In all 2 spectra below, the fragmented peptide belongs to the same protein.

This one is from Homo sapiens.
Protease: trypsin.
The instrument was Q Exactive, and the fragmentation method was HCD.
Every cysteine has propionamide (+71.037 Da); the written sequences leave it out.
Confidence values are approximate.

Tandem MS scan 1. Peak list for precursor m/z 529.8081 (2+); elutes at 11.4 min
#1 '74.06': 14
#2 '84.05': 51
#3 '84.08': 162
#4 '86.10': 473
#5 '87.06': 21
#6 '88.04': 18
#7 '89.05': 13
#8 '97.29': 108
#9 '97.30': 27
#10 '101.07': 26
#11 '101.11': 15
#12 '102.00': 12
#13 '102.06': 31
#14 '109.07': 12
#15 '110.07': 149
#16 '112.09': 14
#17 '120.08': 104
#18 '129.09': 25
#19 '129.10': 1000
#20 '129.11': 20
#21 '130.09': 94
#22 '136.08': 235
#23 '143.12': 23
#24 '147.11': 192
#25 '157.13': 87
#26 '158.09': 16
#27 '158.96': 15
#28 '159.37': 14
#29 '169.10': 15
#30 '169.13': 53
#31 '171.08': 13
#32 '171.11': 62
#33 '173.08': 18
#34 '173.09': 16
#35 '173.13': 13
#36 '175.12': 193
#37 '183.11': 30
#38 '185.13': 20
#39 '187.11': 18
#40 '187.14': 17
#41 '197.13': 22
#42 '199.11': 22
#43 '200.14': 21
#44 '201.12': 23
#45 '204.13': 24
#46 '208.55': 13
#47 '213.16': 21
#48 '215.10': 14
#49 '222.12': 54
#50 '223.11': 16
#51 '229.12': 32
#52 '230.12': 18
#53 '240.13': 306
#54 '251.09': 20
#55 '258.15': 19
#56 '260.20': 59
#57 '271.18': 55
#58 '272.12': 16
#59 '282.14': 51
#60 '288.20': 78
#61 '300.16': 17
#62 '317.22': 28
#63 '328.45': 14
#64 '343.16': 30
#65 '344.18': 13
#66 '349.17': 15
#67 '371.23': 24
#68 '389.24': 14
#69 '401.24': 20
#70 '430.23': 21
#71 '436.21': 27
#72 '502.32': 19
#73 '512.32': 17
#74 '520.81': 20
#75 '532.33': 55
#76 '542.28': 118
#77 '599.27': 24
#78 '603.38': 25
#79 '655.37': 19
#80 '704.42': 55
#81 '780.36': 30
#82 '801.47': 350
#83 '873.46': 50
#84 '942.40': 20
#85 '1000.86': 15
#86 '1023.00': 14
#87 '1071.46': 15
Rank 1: EKPTTLELK (almost certain, 99%)
Fragment ions: y1 147.11, y2 260.20, y3 389.24, y4 502.32, y5 603.38, y6 704.42, y7 801.47, y7++ 401.24, b2 258.15, y1-H2O 129.10, y1-NH3 130.09, y3-H2O 371.23, b2-H2O 240.13, a1 102.06, prec-H2O++ 520.81, int(PTT-H2O) 282.14, int(PTT) 300.16, int(PTTLE) 542.28, int(PTTLEL) 655.37, Imm-T 74.06, Imm-E-H2O 84.05, Imm-K-NH3 84.08, Imm-L/I 86.10, Imm-K 101.11

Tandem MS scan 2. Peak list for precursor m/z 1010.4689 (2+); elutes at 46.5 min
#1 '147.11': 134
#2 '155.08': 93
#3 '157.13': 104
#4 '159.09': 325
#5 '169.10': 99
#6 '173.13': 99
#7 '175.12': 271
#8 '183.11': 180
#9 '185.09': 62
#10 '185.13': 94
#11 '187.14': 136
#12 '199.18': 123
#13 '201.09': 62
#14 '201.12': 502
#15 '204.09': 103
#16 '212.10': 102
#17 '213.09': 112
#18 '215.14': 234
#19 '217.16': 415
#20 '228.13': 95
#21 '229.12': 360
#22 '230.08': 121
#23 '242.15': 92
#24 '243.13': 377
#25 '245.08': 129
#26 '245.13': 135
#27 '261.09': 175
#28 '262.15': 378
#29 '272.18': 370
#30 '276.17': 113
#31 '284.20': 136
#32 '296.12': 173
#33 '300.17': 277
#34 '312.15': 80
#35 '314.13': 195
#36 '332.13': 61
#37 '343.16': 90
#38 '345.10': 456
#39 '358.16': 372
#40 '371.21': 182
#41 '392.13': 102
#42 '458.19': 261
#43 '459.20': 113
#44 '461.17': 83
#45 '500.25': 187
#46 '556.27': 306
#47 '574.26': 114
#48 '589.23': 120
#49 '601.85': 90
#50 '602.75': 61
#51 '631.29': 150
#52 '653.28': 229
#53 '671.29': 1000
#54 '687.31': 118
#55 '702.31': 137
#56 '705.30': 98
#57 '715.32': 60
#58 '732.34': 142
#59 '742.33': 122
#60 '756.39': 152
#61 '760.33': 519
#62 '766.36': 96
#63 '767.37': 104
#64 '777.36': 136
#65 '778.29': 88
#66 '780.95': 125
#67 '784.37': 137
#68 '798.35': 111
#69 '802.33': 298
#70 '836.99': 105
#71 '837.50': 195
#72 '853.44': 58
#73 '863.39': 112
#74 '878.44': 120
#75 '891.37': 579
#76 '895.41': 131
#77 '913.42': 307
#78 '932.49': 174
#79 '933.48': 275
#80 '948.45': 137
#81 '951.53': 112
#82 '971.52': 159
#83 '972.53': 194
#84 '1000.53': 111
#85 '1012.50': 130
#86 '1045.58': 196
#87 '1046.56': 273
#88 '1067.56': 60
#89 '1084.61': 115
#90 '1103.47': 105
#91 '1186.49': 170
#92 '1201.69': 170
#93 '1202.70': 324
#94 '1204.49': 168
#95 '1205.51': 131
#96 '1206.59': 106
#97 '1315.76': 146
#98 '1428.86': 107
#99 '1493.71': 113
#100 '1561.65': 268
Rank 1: WLAEMEMPDTLEDLEVV (almost certain, 99%)
Fragment ions: y2 217.16, b2 300.17, b3 371.21, b4 500.25, b5 631.29, b6 760.33, b7 891.37, b9 1103.47, b10 1204.49, b13 1561.65, b6-H2O 742.33, b10-H2O 1186.49, a2 272.18, a6 732.34, int(PDT-H2O) 296.12, int(PDT) 314.13, int(AEM) 332.13, int(LED) 358.16, int(MEM) 392.13, int(AEME) 461.17, int(PDTLED) 671.29, Imm-W 159.09

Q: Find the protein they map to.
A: Spectrin beta chain, erythrocytic (SPTB, P11277).